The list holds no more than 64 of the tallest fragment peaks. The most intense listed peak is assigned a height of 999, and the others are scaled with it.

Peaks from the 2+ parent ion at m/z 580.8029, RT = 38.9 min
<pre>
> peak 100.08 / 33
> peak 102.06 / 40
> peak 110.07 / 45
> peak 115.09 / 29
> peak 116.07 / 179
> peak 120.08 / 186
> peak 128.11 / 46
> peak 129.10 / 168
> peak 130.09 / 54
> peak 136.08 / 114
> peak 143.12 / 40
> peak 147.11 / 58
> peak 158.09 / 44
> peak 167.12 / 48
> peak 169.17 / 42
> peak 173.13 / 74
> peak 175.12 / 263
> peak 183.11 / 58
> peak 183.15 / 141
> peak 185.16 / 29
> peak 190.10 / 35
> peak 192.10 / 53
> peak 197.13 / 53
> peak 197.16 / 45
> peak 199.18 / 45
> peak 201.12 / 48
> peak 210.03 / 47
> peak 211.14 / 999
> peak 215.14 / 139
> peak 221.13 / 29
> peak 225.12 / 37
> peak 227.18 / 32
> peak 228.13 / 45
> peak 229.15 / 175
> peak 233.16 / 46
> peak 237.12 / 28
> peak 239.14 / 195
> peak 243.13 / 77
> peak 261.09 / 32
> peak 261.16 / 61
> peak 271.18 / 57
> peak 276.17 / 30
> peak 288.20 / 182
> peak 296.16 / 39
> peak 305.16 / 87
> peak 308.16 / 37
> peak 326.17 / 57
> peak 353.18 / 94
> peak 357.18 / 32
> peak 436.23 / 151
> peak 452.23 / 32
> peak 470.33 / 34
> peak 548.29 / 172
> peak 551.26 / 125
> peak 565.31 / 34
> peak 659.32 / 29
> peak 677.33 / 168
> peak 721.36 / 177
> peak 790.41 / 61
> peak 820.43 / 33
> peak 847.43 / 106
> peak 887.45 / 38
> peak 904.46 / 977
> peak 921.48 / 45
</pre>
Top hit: [Acetyl]-TLGGLEMELR [almost certain]
Source protein: Hypoxia up-regulated protein 1 (HYOU1, Q9Y4L1)
Location: 269-278
Observed mass: 1159.591 Da
Peak annotations:
102.06  Imm-E
116.07  a_1
158.09  y_1-NH3
175.12  y_1
215.14  int LE-CO
225.12  int LE-H2O
228.13  int LGG
229.15  a_2
239.14  b_2-H2O
243.13  int LE
261.09  int EM
271.18  y_2-NH3
288.20  y_2
296.16  b_3-H2O
353.18  b_4-H2O
357.18  int GGLE
548.29  y_4
659.32  y_5-H2O
677.33  y_5
790.41  y_6
847.43  y_7
904.46  y_8

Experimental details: Material from Homo sapiens was analysed. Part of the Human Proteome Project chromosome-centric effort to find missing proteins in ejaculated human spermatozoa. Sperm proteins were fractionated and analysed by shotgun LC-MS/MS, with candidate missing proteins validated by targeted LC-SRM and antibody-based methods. Sample conditions: material: ejaculated spermatozoa. Digestion protease: trypsin. How were the ions fragmented? By HCD.